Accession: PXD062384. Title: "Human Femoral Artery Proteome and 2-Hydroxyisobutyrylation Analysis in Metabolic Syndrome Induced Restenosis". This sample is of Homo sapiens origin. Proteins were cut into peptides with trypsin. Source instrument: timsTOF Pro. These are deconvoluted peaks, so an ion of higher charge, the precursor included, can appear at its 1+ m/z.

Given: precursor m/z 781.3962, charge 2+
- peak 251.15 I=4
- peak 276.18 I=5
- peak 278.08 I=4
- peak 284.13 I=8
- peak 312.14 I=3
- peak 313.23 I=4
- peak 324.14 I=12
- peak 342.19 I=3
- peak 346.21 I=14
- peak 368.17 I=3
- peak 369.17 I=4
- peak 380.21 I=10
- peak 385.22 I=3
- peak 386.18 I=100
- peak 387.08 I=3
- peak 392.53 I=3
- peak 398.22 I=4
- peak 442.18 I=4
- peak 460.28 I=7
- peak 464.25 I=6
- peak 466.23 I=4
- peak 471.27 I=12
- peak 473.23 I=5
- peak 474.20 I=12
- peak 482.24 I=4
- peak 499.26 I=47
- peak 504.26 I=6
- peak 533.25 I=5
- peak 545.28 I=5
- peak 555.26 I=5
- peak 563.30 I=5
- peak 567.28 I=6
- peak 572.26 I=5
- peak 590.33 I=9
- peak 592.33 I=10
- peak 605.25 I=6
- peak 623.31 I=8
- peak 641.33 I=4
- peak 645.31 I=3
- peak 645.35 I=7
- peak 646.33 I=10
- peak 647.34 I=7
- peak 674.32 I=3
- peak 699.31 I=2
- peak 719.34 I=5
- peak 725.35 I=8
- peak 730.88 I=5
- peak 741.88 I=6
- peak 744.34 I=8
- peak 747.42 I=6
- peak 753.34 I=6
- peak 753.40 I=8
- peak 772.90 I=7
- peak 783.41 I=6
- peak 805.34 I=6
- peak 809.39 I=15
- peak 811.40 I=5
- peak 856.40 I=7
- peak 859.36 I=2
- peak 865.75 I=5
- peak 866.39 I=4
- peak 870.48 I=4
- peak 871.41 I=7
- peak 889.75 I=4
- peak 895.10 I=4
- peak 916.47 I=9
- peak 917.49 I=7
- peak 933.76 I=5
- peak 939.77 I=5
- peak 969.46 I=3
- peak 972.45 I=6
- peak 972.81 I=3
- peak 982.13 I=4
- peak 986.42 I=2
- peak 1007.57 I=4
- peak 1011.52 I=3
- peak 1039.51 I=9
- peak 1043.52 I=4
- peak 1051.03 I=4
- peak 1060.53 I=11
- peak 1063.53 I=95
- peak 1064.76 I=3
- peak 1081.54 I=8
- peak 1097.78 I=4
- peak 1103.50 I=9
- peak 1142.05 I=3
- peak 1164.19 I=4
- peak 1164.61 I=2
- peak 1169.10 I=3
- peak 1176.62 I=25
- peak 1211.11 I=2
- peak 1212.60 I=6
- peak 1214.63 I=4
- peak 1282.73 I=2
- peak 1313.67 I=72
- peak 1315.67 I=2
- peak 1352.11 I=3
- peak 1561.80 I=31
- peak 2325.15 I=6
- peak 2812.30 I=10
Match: TFHIFYYMIAGAK
Estimated probability: 99%
Chemical formula: C77H108N16O17S
Calculated mass: 1560.7799 Da
Error: -1.3 ppm
Matched intensity: 51%
Backbone bonds with an ion: 9 of 12
Measured neutral mass: 1560.778 Da
Order taken from the database: A10-K13
Fragment annotation: 346.21: y4; 368.17: b3-H2O; 386.18: b3; 471.27: a4; 474.20: internal FYY; 499.26: b4; 590.33: y6; 646.33: b5; 730.88: y12++; 753.40: y7; 772.90: p-NH3++; 809.39: b6; 916.47: y8; 972.45: b7; 1063.53: y9; 1103.50: b8; 1176.62: y10; 1313.67: y11